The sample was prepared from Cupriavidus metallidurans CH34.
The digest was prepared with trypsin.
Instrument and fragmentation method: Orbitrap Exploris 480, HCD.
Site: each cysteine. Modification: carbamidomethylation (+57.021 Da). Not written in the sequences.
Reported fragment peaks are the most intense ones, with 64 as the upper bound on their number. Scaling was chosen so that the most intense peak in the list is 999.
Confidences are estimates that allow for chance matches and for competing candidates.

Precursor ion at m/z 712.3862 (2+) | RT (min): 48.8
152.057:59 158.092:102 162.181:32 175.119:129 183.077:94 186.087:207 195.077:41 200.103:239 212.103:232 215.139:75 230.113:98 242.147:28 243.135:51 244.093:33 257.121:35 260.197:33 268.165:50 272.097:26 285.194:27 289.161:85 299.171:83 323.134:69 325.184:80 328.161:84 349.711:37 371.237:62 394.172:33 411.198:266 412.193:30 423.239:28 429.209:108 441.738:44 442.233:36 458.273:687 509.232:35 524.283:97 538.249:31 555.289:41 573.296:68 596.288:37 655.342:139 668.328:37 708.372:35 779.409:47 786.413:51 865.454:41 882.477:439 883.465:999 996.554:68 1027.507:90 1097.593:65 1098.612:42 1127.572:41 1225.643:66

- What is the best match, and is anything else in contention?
  AQQTIPGGVNSPVR
Reliability: almost certain, 99%

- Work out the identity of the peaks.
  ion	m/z
y1 +R	175.119
y3 +PV	371.237
y4 +S	458.273
y9	882.477
y9^2+	441.738
b2 +AQ	200.103
b3 +Q	328.161
b4 +T	429.209
y1-NH3	158.092
y5-NH3	555.289
y9-NH3	865.454
b2-NH3	183.077
b4-H2O	411.198
b5-H2O	524.283
int PGG	212.103
int TI	215.139
int QT	230.113
int IPG	268.165

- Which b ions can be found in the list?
  b2, b3 and b4.

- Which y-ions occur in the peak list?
  y1, y3, y4 and y9.

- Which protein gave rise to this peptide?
  Glutamate-1-semialdehyde 2,1-aminomutase (hemL, Q1LQM3), residues 11 to 24.